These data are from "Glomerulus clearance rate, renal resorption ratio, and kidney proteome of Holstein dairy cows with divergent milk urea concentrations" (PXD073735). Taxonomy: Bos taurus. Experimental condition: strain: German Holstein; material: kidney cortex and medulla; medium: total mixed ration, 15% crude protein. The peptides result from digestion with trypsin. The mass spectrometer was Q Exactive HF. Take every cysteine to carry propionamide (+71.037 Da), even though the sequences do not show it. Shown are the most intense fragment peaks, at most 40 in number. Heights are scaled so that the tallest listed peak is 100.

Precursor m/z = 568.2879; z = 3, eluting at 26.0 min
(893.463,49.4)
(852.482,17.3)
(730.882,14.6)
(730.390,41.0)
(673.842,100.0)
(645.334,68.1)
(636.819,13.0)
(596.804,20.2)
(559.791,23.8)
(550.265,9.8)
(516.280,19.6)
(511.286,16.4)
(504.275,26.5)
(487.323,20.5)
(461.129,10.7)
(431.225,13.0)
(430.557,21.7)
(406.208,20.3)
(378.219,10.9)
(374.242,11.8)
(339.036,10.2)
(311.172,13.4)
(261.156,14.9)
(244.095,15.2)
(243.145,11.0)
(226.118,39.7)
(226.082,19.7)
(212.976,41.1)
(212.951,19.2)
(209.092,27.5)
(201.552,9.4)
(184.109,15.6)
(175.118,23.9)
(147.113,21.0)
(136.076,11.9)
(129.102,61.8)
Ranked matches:
  ENLGPGQERPYSTVR | high, 90%
Modifications: none
Mass error: -0.9 ppm
Share of listed intensity explained: 44%
Bond coverage: 6 of 14
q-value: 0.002
Protein match: Proline, glutamate and leucine rich protein 1 (PELP1, E1BDV5)
Protein positions: 516-530
Taxon: Bos taurus
Order taken from the database: E1-N2, G6-Q7, E8-V14
Peak identities: {"immonium Y": 136.076, "y1": 175.118, "b2-H2O": 226.082, "b2": 244.095, "y7-NH3 2+": 431.225, "y8 2+": 504.275, "b6-H2O": 550.265, "y9-NH3 2+": 559.791, "y10 2+": 596.804, "y11-NH3 2+": 636.819, "y11 2+": 645.334, "y12 2+": 673.842, "y13 2+": 730.390}